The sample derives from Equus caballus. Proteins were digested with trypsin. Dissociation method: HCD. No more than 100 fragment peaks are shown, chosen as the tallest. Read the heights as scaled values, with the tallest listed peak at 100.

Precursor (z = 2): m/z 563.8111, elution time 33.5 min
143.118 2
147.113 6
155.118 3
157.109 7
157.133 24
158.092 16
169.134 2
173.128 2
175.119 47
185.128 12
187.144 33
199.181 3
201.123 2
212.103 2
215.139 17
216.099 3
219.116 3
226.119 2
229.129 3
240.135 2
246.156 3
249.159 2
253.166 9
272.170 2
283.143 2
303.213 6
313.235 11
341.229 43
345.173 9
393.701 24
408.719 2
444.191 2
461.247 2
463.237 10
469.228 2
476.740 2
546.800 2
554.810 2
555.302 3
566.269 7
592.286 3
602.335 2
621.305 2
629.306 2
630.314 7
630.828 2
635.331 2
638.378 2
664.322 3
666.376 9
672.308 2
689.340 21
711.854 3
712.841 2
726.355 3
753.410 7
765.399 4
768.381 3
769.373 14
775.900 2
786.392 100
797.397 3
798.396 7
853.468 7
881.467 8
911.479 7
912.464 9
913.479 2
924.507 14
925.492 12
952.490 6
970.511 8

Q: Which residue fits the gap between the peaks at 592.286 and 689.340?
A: Peak-to-peak difference 97.054; matches proline (P), residue mass 97.053.

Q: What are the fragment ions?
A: 175.119 (y1) | 246.156 (y2) | 461.247 (y4) | 592.286 (y5) | 689.340 (y6) | 345.173 (y6^2) | 786.392 (y7) | 393.701 (y7^2) | 185.128 (b2) | 341.229 (b3) | 666.376 (b6) | 753.410 (b7) | 881.467 (b8) | 157.109 (y1-H2O) | 158.092 (y1-NH3) | 229.129 (y2-NH3) | 672.308 (y6-NH3) | 768.381 (y7-H2O) | 769.373 (y7-NH3) | 463.237 (y8-NH3^2) | 157.133 (a2) | 313.235 (a3) | 638.378 (a6) | 853.468 (a8) | 554.810 (parent-H2O^2) | 555.302 (parent-NH3^2) | 216.099 (int SQ) | 444.191 (int PMSQ)

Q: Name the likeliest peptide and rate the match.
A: ALRPPMSQAR (99%)

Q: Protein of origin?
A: EF-hand domain-containing protein (A0A9L0RI54), residues 228 to 237 (not unique: other genes encoding it, 2).

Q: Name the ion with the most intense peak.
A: m/z: 786.392 | Ion: y7 | Description: the last 7 residues (PPMSQAR), charge 1+

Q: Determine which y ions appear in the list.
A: y1, y2, y4, y5, y6 and y7.